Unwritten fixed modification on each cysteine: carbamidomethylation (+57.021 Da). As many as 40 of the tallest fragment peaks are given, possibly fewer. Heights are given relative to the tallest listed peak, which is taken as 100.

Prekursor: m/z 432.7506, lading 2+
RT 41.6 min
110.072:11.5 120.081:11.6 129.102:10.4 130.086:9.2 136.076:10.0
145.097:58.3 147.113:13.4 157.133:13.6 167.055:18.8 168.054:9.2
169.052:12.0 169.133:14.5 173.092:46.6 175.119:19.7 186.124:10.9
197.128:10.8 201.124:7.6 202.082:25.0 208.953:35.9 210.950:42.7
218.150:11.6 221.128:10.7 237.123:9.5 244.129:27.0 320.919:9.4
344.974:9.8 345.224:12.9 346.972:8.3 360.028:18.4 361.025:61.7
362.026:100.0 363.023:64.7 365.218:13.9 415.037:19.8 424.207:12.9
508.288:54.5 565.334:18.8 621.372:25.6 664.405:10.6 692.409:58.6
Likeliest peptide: TAAIYLGR
Chance of being right: 0.99
Formula: C39H65N11O11; Precursor mass error: +0.2 ppm; Explained intensity: 33%; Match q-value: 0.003; Species: Phaffia rhodozyma; Precursor neutral mass: 863.487 Da; Specificity: one end was not made by the enzyme; Order not fixed by the main ion series: T1-A2, L6-G7
Annotated peaks: 175.12 is y1 | 345.22 is y3 | 508.29 is y4 | 621.37 is y5 | 692.41 is y6 | 173.09 is b2 | 244.13 is b3 | 145.10 is a2 | 136.08 is Imm-Y

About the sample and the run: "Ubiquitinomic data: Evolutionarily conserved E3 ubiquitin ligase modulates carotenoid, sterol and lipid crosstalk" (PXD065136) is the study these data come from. Taxon: Phaffia rhodozyma. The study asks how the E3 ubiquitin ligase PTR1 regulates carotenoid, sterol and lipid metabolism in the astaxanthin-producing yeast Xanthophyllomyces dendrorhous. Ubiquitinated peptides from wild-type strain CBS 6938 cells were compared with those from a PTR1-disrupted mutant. The sample: strain: CBS 6938; material: cells; time: 12 h culture; extract: K-ε-GG ubiquitin remnant peptide enrichment. The protease used was trypsin. Measured on Q Exactive HF-X (HCD).